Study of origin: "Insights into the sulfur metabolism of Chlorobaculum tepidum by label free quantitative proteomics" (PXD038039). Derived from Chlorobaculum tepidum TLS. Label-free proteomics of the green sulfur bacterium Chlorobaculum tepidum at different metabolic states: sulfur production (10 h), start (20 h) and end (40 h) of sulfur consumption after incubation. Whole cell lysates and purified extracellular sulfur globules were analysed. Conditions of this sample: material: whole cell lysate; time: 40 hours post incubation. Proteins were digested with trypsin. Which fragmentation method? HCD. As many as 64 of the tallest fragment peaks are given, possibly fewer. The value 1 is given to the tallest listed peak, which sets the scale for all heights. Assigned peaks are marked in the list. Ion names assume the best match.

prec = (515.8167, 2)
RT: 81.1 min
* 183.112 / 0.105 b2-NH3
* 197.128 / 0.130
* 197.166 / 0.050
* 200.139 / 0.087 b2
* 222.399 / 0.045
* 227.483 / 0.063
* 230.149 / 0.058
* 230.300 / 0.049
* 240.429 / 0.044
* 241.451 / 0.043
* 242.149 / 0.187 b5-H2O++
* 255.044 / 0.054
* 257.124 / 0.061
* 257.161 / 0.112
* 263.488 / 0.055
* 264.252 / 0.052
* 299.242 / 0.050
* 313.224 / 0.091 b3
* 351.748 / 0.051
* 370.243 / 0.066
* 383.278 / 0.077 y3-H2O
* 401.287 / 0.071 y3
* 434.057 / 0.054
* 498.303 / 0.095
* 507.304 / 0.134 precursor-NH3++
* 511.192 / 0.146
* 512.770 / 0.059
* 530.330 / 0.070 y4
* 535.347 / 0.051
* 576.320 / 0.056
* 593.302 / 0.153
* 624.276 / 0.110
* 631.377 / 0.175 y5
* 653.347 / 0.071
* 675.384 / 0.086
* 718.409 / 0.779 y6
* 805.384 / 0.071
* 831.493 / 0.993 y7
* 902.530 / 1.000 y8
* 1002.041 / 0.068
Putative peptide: KALSTEILR
Certainty: 99%
PTMs: none; Molecular formula: C45H83N13O14; Calculated monoisotopic mass: 1029.6182 Da; Precursor mass error: +0.6 ppm; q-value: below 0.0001; Protein match: Uncharacterized protein (CT0912, Q8KDY2); Protein's organism: Chlorobaculum tepidum; Order not shown by the fragments: I7-R9